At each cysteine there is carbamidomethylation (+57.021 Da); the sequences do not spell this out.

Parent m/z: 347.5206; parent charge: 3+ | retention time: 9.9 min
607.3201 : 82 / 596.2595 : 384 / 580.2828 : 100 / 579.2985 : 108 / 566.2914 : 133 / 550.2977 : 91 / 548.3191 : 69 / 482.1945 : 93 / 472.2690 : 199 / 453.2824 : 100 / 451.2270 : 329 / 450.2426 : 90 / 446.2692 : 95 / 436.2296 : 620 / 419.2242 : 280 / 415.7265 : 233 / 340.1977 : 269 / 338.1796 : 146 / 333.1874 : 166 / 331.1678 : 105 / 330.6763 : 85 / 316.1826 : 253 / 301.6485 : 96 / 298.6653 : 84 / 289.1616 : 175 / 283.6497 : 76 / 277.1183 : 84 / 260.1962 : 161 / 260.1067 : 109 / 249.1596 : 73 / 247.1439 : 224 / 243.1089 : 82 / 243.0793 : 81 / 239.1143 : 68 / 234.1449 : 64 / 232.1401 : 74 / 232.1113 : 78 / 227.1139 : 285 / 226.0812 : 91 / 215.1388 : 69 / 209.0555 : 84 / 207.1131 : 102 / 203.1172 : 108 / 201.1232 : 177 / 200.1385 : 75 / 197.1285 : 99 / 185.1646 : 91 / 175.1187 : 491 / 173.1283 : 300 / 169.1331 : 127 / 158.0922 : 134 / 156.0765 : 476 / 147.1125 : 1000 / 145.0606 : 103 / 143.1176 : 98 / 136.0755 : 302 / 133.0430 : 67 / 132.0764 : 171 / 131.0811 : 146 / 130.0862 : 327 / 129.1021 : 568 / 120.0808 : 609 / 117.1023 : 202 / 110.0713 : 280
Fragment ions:
  175.12 y_1 +R
  333.19 y_3 +SA
  446.27 y_4 +L
  239.11 b_2 +TH
  482.19 b_4 +DQ
  158.09 y_1-NH3
  110.07 Imm-H
First choice: THDQILSAR [90%]
Formula: C43H73N15O15
Calculated mass: 1039.5411 Da
Matched intensity: 11%
Bond coverage: 5 of 8
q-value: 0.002
Measured neutral mass: 1039.540 Da
Stretches of unproven order: T1-H2, D3-Q4, S7-A8

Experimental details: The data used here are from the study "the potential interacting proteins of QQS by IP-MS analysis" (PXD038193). In terms of species, the sample is from Arabidopsis thaliana. Sample details: material: anthers; time: flower stage 12-15; genotype: wild type; extract: anti-FLAG immunoprecipitation. Proteins were digested with trypsin. Precursors were fragmented using HCD; instrument: LTQ.